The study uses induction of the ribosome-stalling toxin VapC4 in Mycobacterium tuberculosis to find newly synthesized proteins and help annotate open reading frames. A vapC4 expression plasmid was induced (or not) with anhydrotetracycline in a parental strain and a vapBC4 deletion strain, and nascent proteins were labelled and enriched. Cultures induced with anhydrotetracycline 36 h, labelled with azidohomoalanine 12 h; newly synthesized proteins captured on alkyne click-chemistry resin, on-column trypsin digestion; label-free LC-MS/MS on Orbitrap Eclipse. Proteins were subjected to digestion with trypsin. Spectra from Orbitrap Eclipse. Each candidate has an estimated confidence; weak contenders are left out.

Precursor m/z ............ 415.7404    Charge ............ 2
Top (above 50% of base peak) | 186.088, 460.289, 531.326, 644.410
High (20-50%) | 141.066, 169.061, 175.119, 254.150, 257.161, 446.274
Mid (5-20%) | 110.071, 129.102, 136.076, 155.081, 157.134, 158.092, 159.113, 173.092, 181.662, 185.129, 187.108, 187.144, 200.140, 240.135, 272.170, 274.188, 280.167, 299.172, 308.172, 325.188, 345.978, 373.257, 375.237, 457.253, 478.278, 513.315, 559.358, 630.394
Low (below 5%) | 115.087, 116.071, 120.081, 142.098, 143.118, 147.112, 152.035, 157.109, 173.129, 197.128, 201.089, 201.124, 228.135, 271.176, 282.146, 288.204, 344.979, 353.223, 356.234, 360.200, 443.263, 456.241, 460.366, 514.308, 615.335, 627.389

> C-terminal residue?
R, arginine.

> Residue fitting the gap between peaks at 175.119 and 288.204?
A difference of 113.085 is observed; it matches leucine or isoleucine (L/I), residue mass 113.084.

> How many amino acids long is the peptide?
A total of 8 residues.

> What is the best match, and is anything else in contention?
EAALASLR (confident, 99%)

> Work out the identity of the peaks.
y1: 175.119
y4: 446.274
y1-NH3: 158.092
y6: 630.394
y3: 375.237
y5: 559.358
a2: 173.092
y1-H2O: 157.109
y2-NH3: 271.176
b2: 201.089
y2: 288.204
Probably co-isolated: ANLASVVR (2+, m/z 415.25): b2 186.088, y2 274.188, b3 299.172, y3 373.257, y4 460.289, y5 531.326, y6 644.410